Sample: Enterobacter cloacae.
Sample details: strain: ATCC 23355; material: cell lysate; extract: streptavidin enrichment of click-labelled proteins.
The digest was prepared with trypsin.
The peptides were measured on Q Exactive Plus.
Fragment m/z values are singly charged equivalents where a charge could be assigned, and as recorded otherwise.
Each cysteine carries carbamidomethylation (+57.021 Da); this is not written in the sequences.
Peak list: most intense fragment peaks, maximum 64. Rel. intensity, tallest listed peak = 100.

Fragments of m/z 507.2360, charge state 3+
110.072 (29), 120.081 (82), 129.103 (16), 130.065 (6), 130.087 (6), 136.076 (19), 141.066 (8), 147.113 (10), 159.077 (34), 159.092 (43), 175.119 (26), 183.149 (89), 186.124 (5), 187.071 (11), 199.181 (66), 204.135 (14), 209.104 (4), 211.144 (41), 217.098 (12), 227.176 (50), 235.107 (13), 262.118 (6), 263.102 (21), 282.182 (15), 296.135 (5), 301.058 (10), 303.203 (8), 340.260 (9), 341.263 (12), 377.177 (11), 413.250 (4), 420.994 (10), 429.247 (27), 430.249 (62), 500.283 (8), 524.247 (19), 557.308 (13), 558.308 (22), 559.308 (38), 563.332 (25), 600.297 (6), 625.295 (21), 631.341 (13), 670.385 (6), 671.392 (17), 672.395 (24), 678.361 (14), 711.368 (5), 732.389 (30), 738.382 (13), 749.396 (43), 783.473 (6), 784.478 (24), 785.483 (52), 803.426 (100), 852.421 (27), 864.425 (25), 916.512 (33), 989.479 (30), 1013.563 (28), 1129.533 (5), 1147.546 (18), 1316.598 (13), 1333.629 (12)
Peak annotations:
* 175.119 = y1
* 377.177 = y3
* 524.247 = y4
* 625.295 = y5
* 738.382 = y6
* 852.421 = y7
* 989.479 = y8
* 1147.546 = y10
* 1333.629 = y11
* 187.071 = b2
* 1129.533 = y10-H2O
* 1316.598 = y11-NH3
* 159.077 = a2
* 296.135 = internal SAH
* 110.072 = immonium H
* 120.081 = immonium F
* 159.092 = immonium W
Likeliest peptide: DAWSAHNLTFSDR, very high
Theoretical neutral mass: 1518.6852 Da; Precursor error: +0.7 ppm; From protein: LacI family DNA-binding transcriptional regulator (HWQ14_20290, A0A7H8UJZ1); Location: 203-215; Species: Enterobacter cloacae; Observed mass: 1518.686 Da; Stretches of unproven order: D1-A2, S4-A5, S11-D12